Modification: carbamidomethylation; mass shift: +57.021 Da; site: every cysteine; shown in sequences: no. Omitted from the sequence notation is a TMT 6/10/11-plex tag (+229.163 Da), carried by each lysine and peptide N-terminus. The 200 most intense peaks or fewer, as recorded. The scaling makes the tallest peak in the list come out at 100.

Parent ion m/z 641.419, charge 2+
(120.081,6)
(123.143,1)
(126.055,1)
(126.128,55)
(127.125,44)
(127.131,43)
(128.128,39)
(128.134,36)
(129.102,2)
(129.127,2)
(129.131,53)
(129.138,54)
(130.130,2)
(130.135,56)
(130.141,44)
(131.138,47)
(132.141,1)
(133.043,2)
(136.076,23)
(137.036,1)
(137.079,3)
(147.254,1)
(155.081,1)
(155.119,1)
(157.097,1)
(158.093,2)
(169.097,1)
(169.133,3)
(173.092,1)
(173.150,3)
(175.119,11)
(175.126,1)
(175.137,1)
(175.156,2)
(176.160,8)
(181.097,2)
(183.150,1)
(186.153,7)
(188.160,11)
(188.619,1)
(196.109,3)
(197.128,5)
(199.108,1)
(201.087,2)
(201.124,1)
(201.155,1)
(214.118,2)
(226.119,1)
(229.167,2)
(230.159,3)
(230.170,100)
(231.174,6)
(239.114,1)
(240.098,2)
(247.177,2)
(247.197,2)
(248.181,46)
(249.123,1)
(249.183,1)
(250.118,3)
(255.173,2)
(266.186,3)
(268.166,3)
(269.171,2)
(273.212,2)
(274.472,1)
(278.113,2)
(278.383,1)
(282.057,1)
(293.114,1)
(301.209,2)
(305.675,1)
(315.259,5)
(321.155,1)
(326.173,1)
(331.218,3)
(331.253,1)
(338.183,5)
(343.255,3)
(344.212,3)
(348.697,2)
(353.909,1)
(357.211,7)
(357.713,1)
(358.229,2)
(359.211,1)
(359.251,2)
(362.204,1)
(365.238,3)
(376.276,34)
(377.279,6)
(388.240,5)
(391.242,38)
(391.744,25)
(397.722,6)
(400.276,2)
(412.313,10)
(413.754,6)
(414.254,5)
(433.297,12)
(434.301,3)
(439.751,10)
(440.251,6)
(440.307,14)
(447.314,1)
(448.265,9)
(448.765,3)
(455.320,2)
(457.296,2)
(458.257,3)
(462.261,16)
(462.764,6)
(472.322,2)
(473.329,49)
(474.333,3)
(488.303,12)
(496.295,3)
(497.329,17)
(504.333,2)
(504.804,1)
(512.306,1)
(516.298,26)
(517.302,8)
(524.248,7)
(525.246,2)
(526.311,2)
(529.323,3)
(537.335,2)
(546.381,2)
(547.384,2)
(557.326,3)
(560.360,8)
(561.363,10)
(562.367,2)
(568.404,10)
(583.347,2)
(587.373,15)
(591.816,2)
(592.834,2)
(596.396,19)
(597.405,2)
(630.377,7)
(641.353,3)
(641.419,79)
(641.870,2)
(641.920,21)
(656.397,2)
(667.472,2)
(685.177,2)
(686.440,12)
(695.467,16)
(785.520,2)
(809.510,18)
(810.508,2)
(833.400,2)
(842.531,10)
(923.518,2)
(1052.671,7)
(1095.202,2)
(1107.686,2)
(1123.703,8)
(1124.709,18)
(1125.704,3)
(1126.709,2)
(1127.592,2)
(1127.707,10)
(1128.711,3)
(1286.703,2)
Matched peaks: y_1 +K = 376.276, y_2 +P = 473.329, y_3 +N = 587.373, y_4 +V = 686.440, y_6 +GV = 842.531, b_2 +PI = 440.307, b_3 +G = 497.329, b_4 +V = 596.396, b_5 +V = 695.467, b_6 +N = 809.510, y_1-NH3 = 359.251, y_2-H2O = 455.320, a_2 = 412.313, a_4 = 568.404, a_5 = 667.472, p++ = 641.419, intact tag = 230.170, tag reporter = 126.128, tag reporter = 127.125, tag reporter = 127.131, tag reporter = 128.128, tag reporter = 128.134, tag reporter = 129.127, tag reporter = 129.131, tag reporter = 129.138, tag reporter = 130.130, tag reporter = 130.135, tag reporter = 130.141, tag reporter = 131.138, tag reporter M+1 = 132.141, intact tag M+1 = 231.174, y_1 M+1 = 377.279, y_2 M+1 = 474.333, b_4 M+1 = 597.405, p++ M+1 = 641.920, b_6 M+1 = 810.508
Proposed peptides: {"PIGVVNPK": "firm"}
Modified residues: only the fixed ones
Calculated mass: 1280.8222 Da
Protein: Neurobeachin-like protein 2 (NBEAL2, Q6ZNJ1)
Residues: 2125-2132
Organism: Homo sapiens
Neutral mass: 1280.823 Da
Stretches of unproven order: P1-I2

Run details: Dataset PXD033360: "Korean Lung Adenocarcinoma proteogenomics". Biological source: Homo sapiens. Conditions of this sample: material: lung tissue; clinical group: never-smoker lung adenocarcinoma without EGFR or ALK alteration; extract: tryptic peptides, high-pH reversed-phase fraction, global proteome; fraction: 21. The peptides result from digestion with trypsin. Fragmentation was carried out by HCD, with Q Exactive as the instrument.